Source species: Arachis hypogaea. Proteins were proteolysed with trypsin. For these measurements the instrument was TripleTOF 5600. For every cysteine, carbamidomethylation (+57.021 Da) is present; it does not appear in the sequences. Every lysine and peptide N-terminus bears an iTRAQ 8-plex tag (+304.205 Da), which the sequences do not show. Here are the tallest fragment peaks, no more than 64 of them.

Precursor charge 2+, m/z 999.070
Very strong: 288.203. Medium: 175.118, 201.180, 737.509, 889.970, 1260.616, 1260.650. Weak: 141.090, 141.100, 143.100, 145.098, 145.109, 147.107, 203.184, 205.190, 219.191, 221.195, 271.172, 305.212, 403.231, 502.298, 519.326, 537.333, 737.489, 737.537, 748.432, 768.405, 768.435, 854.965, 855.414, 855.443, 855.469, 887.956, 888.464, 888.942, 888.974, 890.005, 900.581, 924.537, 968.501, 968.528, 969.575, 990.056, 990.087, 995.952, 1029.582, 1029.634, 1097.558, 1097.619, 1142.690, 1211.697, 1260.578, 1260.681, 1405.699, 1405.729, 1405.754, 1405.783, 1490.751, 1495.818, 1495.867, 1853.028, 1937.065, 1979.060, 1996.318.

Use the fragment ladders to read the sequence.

The precursor at m/z 999.070 with charge 2+ has a neutral mass of 1996.125 Da.

Beginning at water plus a proton (19.018), read the y ions from the C-terminus:
y1 175.118: +156.100 = R
y2 288.203: +113.085 = L/I
y3 403.231: +115.028 = D
y4 502.298: +99.067 = V
y6 768.405: +266.107 = possibly E + H
y7 855.443: +87.038 = S
y8 968.528: +113.085 = L/I
y9 1097.558: +129.030 = E
y10 1260.616: +163.058 = Y
Last y ion to MH+: 736.52 = K(+304.21) with the terminal +304.21

Stepping through the b ions from the N-terminus, beginning from a proton (1.007):
b1 737.509: +736.502 = K(+304.21) with the terminal +304.21
b2 900.581: +163.072 = Y
b3 1029.634: +129.053 = E

Sequence with mass gaps: KYELS{266.107}VDLR. I and L are not distinguished.

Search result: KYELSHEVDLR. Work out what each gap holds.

266.107 = HE (calculated 266.102)
Whole peptide: calculated 1996.120 Da, measured 1996.125.

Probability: 99%
Fragment ions:
m/z 175.118: y1
m/z 271.172: y2-NH3
m/z 288.203: y2
m/z 305.212: tag ion
m/z 403.231: y3
m/z 502.298: y4
m/z 737.509: b1
m/z 748.432: b7²⁺
m/z 768.405: y6
m/z 855.443: y7
m/z 855.469: b9²⁺
m/z 900.581: b2
m/z 968.528: y8
m/z 990.056: precursor-H2O²⁺
m/z 1029.634: b3
m/z 1097.558: y9
m/z 1142.690: b4
m/z 1260.616: y10
m/z 1495.818: b7